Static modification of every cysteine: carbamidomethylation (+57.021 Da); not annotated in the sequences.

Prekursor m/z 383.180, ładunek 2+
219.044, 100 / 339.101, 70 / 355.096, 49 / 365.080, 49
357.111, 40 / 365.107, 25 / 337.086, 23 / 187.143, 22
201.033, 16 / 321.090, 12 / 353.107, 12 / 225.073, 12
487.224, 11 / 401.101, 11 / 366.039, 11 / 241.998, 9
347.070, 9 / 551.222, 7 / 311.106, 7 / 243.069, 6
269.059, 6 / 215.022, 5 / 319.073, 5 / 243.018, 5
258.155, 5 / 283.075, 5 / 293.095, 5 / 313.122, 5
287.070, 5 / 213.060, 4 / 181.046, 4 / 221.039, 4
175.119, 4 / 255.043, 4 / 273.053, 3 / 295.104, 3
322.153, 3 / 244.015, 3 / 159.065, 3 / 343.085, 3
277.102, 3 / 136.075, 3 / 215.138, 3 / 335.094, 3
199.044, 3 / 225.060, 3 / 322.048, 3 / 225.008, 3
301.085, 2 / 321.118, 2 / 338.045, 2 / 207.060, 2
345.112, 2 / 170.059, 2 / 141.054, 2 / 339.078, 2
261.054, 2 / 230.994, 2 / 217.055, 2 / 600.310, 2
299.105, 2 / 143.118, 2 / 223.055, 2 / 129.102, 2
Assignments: none
Best candidate: unknown
Neutral mass: 764.345 Da

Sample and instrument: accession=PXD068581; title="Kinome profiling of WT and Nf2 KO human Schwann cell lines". Sample from Homo sapiens. Conditions of this sample: strain: hTERT ipn02.3 2lambda Schwann cell line; material: cultured Schwann cells; genotype: NF2 knockout; clone: NF2 knockout clone 3; medium: DMEM with 10% fetal bovine serum; extract: multiplexed kinase inhibitor bead (MIB) enrichment. Proteins were cut into peptides with trypsin. Peptides were fragmented with HCD and the spectra were recorded on Q Exactive HF.